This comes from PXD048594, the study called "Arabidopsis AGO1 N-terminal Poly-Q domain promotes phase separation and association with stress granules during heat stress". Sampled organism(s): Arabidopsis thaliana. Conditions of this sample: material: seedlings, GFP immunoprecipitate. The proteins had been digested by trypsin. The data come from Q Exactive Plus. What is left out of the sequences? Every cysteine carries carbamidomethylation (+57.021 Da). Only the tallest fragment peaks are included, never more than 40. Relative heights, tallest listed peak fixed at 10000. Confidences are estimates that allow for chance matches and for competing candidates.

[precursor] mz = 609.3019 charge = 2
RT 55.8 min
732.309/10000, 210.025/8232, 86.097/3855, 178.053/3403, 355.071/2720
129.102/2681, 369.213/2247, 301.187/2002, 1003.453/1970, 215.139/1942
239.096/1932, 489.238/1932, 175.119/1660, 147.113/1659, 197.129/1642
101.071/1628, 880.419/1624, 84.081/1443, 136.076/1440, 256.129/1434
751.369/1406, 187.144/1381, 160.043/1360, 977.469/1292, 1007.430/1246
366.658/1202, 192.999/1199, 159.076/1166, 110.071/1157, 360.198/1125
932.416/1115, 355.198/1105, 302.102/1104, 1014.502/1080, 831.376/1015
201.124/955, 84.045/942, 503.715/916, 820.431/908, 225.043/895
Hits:
* ITATVPCDAGGR 0.99
Precursor neutral mass: 1216.589 Da
Fragment ions:
- Imm-L/I, 86.097
- y_1+, 175.119
- a_2+, 187.144
- b_2-H2O+, 197.129
- b_2+, 215.139
- y_4+, 360.198
- y_7++, 366.658
- b_4-H2O+, 369.213
- y_7+, 732.309
- y_8+, 831.376
- y_9+, 932.416
- y_10+, 1003.453